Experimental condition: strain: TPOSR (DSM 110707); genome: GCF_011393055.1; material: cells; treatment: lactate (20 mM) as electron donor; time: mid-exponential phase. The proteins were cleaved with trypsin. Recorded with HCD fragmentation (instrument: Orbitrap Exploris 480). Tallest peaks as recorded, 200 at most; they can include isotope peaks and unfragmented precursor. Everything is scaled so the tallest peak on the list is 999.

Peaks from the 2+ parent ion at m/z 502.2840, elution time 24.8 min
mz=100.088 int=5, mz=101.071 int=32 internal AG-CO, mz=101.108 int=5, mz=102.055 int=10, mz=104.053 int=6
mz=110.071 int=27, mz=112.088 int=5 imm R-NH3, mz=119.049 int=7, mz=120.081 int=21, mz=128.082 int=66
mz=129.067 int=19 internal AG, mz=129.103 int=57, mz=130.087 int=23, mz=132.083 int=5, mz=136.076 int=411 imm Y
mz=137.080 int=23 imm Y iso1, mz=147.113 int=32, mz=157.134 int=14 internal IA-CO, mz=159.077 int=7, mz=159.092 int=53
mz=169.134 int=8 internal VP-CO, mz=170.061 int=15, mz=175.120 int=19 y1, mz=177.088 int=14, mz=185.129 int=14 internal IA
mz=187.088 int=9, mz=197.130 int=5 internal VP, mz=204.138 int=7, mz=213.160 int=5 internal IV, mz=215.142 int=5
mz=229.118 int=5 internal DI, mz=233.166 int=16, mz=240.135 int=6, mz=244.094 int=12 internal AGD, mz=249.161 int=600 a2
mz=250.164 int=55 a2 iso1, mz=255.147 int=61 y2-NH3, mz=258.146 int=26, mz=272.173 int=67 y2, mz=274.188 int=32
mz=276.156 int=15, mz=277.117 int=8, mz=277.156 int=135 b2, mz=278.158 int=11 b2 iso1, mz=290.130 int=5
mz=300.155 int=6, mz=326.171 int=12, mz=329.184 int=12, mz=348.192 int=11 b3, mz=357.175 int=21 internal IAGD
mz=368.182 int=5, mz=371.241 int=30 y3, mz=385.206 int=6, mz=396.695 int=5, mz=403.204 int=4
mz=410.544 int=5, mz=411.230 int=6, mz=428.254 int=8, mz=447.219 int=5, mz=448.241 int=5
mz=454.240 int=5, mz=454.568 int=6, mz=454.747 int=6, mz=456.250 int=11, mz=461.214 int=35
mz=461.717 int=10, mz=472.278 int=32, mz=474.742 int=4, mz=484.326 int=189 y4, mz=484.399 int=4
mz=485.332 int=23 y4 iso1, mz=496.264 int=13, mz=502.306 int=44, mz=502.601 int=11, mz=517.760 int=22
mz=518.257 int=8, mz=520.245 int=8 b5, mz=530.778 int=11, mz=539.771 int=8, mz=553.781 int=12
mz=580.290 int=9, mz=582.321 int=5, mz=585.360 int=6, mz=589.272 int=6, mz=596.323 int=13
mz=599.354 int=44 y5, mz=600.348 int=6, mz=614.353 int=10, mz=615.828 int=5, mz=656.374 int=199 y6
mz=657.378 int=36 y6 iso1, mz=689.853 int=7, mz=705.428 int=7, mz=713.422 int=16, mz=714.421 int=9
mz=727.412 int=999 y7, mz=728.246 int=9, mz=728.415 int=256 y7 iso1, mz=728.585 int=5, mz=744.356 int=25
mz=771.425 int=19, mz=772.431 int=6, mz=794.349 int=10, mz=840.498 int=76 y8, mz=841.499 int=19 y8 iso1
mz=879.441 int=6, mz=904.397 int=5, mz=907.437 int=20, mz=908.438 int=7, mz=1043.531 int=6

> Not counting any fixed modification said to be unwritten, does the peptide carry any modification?
No.

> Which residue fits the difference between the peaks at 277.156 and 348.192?
They sit 71.036 apart, and that matches alanine (A) (residue mass 71.037).

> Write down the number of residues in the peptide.
Peptide length = 9 residues.

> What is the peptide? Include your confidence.
- YIAGDIVPR [0.99]